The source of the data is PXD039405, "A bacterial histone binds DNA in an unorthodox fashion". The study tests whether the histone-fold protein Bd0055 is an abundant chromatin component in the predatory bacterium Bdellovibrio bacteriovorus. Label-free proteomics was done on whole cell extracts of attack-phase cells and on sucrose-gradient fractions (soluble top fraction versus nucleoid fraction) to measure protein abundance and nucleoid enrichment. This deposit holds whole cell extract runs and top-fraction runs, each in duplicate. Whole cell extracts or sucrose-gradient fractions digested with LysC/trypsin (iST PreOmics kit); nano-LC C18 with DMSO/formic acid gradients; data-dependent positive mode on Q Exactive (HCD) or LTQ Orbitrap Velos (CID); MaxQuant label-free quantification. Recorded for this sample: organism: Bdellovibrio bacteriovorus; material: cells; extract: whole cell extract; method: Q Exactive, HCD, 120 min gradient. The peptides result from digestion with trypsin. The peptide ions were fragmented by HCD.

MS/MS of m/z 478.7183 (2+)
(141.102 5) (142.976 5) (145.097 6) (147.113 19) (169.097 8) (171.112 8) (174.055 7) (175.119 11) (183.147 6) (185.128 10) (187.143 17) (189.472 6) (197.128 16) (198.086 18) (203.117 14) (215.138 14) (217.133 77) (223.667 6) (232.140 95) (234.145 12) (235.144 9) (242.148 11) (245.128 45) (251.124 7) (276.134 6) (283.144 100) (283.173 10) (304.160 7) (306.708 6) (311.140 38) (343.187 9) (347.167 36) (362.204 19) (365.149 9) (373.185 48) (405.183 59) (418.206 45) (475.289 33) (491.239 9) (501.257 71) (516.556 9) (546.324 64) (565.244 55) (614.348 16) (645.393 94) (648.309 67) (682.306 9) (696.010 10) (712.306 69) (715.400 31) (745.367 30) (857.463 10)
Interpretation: FPFM[Oxidation]AN[Deamidated]GR
ID confidence: confident, 99%
PTMs: oxidation on M4 and deamidation on N6 | Mass error: -0.1 ppm | Share of listed intensity explained: 45% | Bonds covered: 7 of 7 | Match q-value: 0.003 | Neutral mass: 955.422 Da | Order not shown by the fragments: none
Fragment matches:
- 232.140: y2
- 217.133: a2
- 712.306: y6
- 648.309: y6-CH4SO
- 405.183: y7²⁺
- 565.244: y5
- 373.185: y7-CH4SO²⁺
- 418.206: y4
- 245.128: b2
- 347.167: y3
- 745.367: y7-CH4SO
- 175.119: y1